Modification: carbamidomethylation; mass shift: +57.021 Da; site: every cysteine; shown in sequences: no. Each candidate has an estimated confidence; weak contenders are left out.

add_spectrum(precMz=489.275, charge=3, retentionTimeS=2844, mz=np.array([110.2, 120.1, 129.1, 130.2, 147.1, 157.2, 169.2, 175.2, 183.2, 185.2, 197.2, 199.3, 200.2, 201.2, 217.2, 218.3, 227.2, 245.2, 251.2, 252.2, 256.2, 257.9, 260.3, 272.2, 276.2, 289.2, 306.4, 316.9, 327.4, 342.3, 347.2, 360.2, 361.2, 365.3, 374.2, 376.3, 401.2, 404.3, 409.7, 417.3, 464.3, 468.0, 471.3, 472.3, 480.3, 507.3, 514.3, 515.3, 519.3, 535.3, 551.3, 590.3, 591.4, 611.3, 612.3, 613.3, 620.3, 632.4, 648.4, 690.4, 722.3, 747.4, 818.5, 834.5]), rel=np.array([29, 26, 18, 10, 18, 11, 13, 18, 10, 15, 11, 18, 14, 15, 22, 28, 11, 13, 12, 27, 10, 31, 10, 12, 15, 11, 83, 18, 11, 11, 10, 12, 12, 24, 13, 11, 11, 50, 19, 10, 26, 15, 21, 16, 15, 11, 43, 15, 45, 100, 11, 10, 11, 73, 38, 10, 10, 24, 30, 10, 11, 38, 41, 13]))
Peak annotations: {"147.1": "y1 +K", "404.3": "y3 +TR", "519.3": "y4 +D", "632.4": "y5 +I", "747.4": "y6 +D", "374.2": "y6^2", "818.5": "y7 +A", "551.3": "y10^2 +VAI", "252.2": "b2 +HN", "365.3": "b3 +I", "183.2": "b3^2", "464.3": "b4 +V", "535.3": "b5 +A", "648.4": "b6 +I", "360.2": "b7^2 +A", "834.5": "b8 +D", "129.1": "y1-H2O", "347.2": "b3-H2O", "507.3": "a5"}
Match: HNIVAIADIDTRK
Estimated confidence: confident, 99%
Close rivals: none found
PTMs: none
Formula: C63H108N20O20
Calculated mass: 1464.8049 Da
Explained intensity: 38%
Bond coverage: 10 of 12

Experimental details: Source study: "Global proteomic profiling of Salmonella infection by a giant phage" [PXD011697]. Experimental condition: organism: Salmonella enterica serovar Typhimurium; material: cells; medium: M9CA medium with glucose. The digesting enzyme was trypsin. Instrument = Orbitrap Fusion Lumos. Low-resolution MS/MS; allow 0.5 m/z on fragment masses.